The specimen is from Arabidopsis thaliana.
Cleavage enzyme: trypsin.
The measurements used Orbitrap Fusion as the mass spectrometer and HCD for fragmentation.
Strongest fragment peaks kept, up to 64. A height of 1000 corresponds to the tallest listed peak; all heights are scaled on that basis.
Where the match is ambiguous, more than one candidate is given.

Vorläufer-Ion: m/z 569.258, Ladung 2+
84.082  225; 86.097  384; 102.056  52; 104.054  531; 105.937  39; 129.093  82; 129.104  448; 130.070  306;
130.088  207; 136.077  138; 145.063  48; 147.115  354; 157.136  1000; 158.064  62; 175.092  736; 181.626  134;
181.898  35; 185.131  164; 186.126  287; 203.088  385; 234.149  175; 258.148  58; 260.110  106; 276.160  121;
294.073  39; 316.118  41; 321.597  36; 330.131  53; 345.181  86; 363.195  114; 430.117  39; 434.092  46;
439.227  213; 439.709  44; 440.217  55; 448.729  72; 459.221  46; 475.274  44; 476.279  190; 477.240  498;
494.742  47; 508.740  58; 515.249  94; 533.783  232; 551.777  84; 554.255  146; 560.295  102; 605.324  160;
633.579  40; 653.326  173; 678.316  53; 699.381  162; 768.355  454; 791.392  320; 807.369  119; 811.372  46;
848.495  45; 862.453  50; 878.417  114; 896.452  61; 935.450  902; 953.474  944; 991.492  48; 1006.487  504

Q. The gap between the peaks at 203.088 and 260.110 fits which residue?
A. The observed gap, 57.022, agrees with the residue mass of glycine (G), 57.021.

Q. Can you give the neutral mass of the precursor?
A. 1136.501 Da, calculated as (m/z − 1.00728) × 2.

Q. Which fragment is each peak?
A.
- 147.115: y1
- 234.149: y2
- 363.195: y3
- 476.279: y4
- 605.324: y5
- 791.392: y7
- 878.417: y8
- 935.450: y9
- 1006.487: y10
- 203.088: b2
- 260.110: b3
- 129.104: y1-18
- 130.088: y1-17
- 345.181: y3-18
- 459.221: y9-18^2+
- 494.742: y10-18^2+
- 175.092: a2
- 145.063: int GS
- 316.118: int GEE
- 84.082: Imm-K-17
- 86.097: Imm-L/I
- 102.056: Imm-E
- 104.054: Imm-M

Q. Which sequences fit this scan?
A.
#1 MAGSGEELESK (0.99)

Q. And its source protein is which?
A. Protein PLASTID MOVEMENT IMPAIRED 1 (PMI1, Q9C8E6), residues 579 to 589; the same sequence is also encoded elsewhere (other genes: 2).